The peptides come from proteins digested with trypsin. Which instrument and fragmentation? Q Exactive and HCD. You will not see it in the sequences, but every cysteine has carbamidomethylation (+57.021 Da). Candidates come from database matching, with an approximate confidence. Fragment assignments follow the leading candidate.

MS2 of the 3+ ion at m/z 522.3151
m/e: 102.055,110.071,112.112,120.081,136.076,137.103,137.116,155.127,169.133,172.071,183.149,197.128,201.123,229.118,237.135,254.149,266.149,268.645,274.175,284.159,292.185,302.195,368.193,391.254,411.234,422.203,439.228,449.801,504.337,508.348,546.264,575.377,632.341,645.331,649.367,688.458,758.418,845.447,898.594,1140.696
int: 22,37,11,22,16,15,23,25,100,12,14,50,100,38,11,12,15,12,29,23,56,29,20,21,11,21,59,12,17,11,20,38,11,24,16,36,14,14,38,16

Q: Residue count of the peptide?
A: 15 amino acid residues.

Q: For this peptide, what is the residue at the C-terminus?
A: K (lysine).

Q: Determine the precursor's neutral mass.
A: 1563.923 Da, obtained as 3 × (m/z − 1.00728).

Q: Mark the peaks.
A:
| m/z | ion |
|---|---|
| 155.127 | y1 |
| 292.185 | y2 |
| 391.254 | y3 |
| 504.337 | y4 |
| 575.377 | y5 |
| 688.458 | y6 |
| 898.594 | y8 |
| 449.801 | y8 2+ |
| 1140.696 | y11 |
| 229.118 | b2 |
| 137.116 | y1-H2O |
| 274.175 | y2-H2O |
| 201.123 | a2 |
| 169.133 | internal PV-CO |
| 172.071 | internal GN |
| 197.128 | internal PV |
| 237.135 | internal VH |
| 254.149 | internal PVG |
| 368.193 | internal PVGN |
| 439.228 | internal PVGNA |
| 508.348 | internal PLLAL |
| 102.055 | immonium E |
| 110.071 | immonium H |

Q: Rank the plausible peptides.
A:
1. VEPVGNAPLLALVHK[+8.0142] - 99%

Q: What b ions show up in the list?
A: b2.

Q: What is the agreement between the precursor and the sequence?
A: Taking 522.3149 as the calculated m/z, the error equals +0.4 ppm.

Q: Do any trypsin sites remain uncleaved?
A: Missed sites: 0.